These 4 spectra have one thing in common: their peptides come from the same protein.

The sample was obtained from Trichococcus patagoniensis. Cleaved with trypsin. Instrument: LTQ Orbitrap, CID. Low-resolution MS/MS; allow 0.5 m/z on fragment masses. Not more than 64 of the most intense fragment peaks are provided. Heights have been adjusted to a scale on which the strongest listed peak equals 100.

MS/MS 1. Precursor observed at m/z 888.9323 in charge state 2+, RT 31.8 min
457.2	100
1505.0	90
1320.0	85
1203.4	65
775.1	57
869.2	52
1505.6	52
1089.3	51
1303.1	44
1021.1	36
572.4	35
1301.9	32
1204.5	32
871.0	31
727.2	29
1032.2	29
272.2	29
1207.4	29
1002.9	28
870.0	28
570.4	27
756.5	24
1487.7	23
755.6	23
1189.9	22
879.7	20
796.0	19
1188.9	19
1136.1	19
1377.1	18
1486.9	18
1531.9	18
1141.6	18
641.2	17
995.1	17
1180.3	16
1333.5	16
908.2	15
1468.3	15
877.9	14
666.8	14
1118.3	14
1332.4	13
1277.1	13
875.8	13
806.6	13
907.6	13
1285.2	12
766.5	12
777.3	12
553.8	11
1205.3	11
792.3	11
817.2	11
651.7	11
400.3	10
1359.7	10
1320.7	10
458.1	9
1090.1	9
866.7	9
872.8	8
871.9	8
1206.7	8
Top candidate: EVTDENGYLDALGQPR
Match confidence: 99%
Alternatives: nothing close
What each peak is:
272.2,y2
400.3,y3
457.2,y4
570.4,y5
641.2,y6
756.5,y7
869.2,y8
1032.2,y9
1089.3,y10
1203.4,y11
1332.4,y12
666.8,y12++
775.1,y14++
908.2,b8
1207.4,b11
1320.7,b12
1505.6,b14
727.2,b7-H2O
1118.3,b10-H2O
1487.7,b14-H2O
879.7,p-H2O++
458.1,y4 isotope
870.0,y8 isotope
1204.5,y11 isotope

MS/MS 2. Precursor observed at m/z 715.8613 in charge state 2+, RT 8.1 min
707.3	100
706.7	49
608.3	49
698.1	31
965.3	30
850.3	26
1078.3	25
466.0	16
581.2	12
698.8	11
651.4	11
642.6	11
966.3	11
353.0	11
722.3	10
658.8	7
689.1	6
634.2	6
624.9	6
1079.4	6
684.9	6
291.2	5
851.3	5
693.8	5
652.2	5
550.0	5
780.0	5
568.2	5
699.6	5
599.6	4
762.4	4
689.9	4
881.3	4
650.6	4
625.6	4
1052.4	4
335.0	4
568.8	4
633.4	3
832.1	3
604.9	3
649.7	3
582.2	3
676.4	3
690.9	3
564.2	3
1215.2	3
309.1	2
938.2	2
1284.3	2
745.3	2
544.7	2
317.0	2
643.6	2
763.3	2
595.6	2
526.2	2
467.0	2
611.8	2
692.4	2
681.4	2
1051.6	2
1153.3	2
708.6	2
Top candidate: NTHIDKATGNTMK
Match confidence: 99%
Alternatives: nothing close
What each peak is:
550.0,y5
651.4,y6
722.3,y7
850.3,y8
965.3,y9
1078.3,y10
608.3,y11++
658.8,y12++
353.0,b3
466.0,b4
581.2,b5
881.3,b8
938.2,b9
1052.4,b10
1153.3,b11
1284.3,b12
642.6,b12++
335.0,b3-H2O
564.2,b5-NH3
706.7,p-H2O++
467.0,b4 isotope
582.2,b5 isotope
652.2,y6 isotope
851.3,y8 isotope
966.3,y9 isotope
1079.4,y10 isotope

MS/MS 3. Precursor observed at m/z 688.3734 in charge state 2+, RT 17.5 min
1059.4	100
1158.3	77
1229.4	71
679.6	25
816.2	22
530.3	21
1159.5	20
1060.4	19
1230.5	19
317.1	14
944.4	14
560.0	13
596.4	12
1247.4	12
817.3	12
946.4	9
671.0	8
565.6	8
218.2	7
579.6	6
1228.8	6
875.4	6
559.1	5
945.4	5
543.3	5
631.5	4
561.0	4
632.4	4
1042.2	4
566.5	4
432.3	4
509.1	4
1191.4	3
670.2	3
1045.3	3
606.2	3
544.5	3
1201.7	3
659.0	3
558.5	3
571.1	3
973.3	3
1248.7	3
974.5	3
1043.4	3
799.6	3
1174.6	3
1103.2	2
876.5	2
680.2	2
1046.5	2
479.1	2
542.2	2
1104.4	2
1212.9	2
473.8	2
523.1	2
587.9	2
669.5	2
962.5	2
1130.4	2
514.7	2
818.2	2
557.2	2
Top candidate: LAAFRQEQDVAK
Match confidence: 99%
Alternatives: nothing close
What each peak is:
218.2,y2
317.1,y3
432.3,y4
560.0,y5
973.3,y8
1191.4,y10
596.4,y10++
559.1,b5
816.2,b7
944.4,b8
1059.4,b9
530.3,b9++
1158.3,b10
1229.4,b11
671.0,y6-H2O
670.2,b6-NH3
1042.2,b9-NH3
1130.4,a10
561.0,y5 isotope
945.4,b8 isotope
1043.4,b9-NH3 isotope
1060.4,b9 isotope
1159.5,b10 isotope
1230.5,b11 isotope

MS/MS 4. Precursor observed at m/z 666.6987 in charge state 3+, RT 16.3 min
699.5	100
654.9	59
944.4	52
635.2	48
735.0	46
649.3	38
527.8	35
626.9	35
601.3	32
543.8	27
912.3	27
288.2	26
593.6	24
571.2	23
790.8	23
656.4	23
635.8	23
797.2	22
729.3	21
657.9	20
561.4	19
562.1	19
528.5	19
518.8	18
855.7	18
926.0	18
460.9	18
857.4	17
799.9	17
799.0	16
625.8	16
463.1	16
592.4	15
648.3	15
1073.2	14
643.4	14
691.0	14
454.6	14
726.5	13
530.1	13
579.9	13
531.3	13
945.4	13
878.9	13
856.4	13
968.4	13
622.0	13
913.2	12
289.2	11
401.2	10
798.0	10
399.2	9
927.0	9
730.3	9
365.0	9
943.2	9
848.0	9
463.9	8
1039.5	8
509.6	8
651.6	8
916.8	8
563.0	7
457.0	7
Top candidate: IKRAQAEQESQQAEILR
Match confidence: 99%
Alternatives: nothing close
What each peak is:
288.2,y2
401.2,y3
601.3,y5
729.3,y6
857.4,y7
944.4,y8
878.9,y15++
943.2,y16++
399.2,b7++
463.1,b8++
527.8,b9++
635.2,b11++
699.5,b12++
735.0,b13++
855.7,b15++
912.3,b16++
518.8,b9-H2O++
571.2,b10++ or b15+++
730.3,y6 isotope
945.4,y8 isotope

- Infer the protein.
  Flotillin (C8U37_10422, A0A2T5INH4).

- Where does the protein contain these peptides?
  NTHIDKATGNTMK (49-61), EVTDENGYLDALGQPR (191-206), IKRAQAEQESQQAEILR (227-243), LAAFRQEQDVAK (258-269).

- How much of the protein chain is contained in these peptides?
  Out of 503 residues, 58; that is 12%.